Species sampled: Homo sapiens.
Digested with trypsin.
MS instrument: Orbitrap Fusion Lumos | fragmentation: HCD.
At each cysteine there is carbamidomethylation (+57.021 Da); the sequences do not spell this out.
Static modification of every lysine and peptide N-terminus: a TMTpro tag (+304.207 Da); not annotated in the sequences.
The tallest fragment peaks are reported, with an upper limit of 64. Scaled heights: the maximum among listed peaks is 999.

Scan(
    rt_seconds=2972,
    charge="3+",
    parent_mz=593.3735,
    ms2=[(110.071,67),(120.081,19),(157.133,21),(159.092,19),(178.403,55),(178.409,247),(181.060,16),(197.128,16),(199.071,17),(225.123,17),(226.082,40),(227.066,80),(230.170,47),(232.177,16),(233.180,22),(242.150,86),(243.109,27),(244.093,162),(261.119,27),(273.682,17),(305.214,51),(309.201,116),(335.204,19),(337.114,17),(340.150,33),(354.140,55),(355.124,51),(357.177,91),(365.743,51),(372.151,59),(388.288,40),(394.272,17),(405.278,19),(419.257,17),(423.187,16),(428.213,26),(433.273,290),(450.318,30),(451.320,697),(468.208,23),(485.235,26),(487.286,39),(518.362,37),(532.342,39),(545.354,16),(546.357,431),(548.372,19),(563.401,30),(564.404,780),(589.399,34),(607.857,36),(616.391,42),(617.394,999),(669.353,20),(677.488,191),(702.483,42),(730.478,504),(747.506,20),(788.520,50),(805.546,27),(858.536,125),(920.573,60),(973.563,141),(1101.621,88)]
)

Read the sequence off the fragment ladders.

Since the precursor at m/z 593.3735 has charge 3+, its neutral mass is 1777.099 Da.

y ladder as read from the C-terminus, with water plus a proton (19.018) as the base:
y1 451.320: +432.302 = K(+304.21)
y2 564.404: +113.084 = L/I
y3 677.488: +113.084 = L/I
y4 805.546: +128.058 = Q
y5 920.573: +115.027 = D
From the last y ion up to MH+: 857.53 = a gap of unknown composition

b fragments, read from the N-terminus, starting with one proton (1.007):
b1 433.273: +432.266 = Q with the terminal +304.21
b2 546.357: +113.084 = L/I
b3 617.394: +71.037 = A
b4 730.478: +113.084 = L/I
b5 858.536: +128.058 = Q
b6 973.563: +115.027 = D
b7 1101.621: +128.058 = Q
The last b ion falls 658.47 short of MH+ minus water, which corresponds to a gap of unknown composition

Record: peptide QIALQDQLLK, matched; mass 1777.096 Da, calculated. Caveat: nothing in these steps tells L from I.

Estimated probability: 99%
Peak annotations: y1 451.320; y2 564.404; y3 677.488; y4 805.546; y5 920.573; b1 433.273; b2 546.357; b3 617.394; b4 730.478; b5 858.536; b6 973.563; b7 1101.621; y4-NH3 788.520; a1 405.278; a2 518.362; a3 589.399; a4 702.483; int LQ 242.150; int QD 244.093; int LQD 357.177; int QDQ 372.151; int ALQD 428.213; int LQDQ 485.235; tag ion 305.214